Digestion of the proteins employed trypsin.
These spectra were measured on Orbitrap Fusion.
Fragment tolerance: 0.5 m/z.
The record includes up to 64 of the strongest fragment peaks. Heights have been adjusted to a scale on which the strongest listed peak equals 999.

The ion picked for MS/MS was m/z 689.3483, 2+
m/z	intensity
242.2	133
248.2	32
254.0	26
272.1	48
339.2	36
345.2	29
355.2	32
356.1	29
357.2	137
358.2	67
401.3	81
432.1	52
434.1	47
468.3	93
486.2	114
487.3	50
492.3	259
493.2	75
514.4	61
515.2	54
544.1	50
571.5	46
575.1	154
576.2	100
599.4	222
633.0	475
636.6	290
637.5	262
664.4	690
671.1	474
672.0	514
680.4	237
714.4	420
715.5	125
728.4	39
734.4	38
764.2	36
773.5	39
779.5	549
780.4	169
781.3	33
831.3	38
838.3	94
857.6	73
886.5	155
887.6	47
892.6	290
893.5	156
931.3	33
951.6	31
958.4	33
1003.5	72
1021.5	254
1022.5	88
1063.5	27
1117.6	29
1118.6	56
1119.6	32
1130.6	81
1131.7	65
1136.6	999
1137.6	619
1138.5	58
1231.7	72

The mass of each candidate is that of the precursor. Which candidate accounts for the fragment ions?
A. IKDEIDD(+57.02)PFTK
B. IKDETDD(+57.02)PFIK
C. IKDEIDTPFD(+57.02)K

A = IKDEIDD(+57.02)PFTK. Ion matches (b and y): 16 for A, 9 for B and 12 for C.

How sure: highly likely, 90%
Peak assignments: 1136.6 [y9]; 664.4 [y5]; 1137.6 [y9+i]; 779.5 [y6]; 633.0 [y10^2]; 714.4 [b6]; 892.6 [y7]; 492.3 [y4]; 1021.5 [y8]; 680.4 [p-H2O^2]; 599.4 [b5]; 780.4 [y6+i]; 893.5 [y7+i]; 886.5 [b7]; 357.2 [b3]; 242.2 [b2]; 715.5 [b6+i]; 486.2 [b4]; 468.3 [b4-H2O]; 1022.5 [y8+i]; 1130.6 [b9]; 493.2 [y4+i]; 1231.7 [b10]; 1003.5 [y8-H2O]; 1131.7 [b9+i]; 1118.6 [y9-H2O]; 487.3 [b4+i]; 887.6 [b7+i]; 571.5 [a5]; 339.2 [b3-H2O]; 248.2 [y2]